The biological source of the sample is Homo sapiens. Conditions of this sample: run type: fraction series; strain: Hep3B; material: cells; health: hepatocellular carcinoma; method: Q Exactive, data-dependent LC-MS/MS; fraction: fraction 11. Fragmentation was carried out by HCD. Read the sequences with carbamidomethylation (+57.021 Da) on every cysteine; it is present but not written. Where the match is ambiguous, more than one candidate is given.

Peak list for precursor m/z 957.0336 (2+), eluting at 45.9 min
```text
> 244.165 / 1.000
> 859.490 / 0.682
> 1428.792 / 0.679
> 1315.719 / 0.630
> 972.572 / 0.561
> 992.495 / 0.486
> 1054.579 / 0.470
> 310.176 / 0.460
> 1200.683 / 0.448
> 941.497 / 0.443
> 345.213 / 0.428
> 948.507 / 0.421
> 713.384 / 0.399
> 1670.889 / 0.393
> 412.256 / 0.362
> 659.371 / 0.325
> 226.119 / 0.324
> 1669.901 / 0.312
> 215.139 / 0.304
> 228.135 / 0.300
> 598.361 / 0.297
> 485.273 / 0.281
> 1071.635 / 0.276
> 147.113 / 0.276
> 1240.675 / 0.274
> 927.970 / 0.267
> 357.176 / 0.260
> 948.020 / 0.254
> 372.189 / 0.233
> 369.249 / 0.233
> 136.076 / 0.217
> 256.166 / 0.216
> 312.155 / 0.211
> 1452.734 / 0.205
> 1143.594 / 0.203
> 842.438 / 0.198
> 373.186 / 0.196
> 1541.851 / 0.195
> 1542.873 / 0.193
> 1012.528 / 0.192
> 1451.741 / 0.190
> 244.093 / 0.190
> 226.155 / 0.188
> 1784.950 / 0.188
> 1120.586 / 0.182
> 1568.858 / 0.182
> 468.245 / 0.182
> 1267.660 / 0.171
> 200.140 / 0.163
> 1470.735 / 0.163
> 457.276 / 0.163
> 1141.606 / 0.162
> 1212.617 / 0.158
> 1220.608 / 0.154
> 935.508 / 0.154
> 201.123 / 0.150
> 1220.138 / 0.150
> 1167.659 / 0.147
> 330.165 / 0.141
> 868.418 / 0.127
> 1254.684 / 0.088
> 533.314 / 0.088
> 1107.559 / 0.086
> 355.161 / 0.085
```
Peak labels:
m/z 147.113: y1
m/z 244.165: y2
m/z 345.213: y3
m/z 659.371: y6
m/z 859.490: y8
m/z 972.572: y9
m/z 1071.635: y10
m/z 1200.683: y11
m/z 1315.719: y12
m/z 1428.792: y13
m/z 1784.950: y16
m/z 372.189: b3
m/z 485.273: b4
m/z 598.361: b5
m/z 713.384: b6
m/z 842.438: b7
m/z 941.497: b8
m/z 1054.579: b9
m/z 1141.606: b10
m/z 1254.684: b11
m/z 1568.858: b14
m/z 1669.901: b15
m/z 226.155: y2-H2O
m/z 226.119: b2-NH3
m/z 355.161: b3-NH3
m/z 468.245: b4-NH3
m/z 1452.734: b13-NH3
m/z 457.276: a4
m/z 948.020: prec-H2O++
m/z 948.507: prec-NH3++
m/z 200.140: internal-QV-CO
m/z 201.123: internal-IS
m/z 228.135: internal-QV
m/z 244.093: internal-NE
m/z 357.176: internal-NEI
Likeliest peptide: KNEILDEVISLSQVTPK
Reliability: very high, 99%
PTMs: none; Theoretical neutral mass: 1912.0517 Da; Precursor error: +0.5 ppm; Backbone bonds with an ion: 13 of 16; From protein: Dynamin-like GTPase OPA1, mitochondrial (OPA1, O60313); Position in protein: 598-614; Measured neutral mass: 1912.053 Da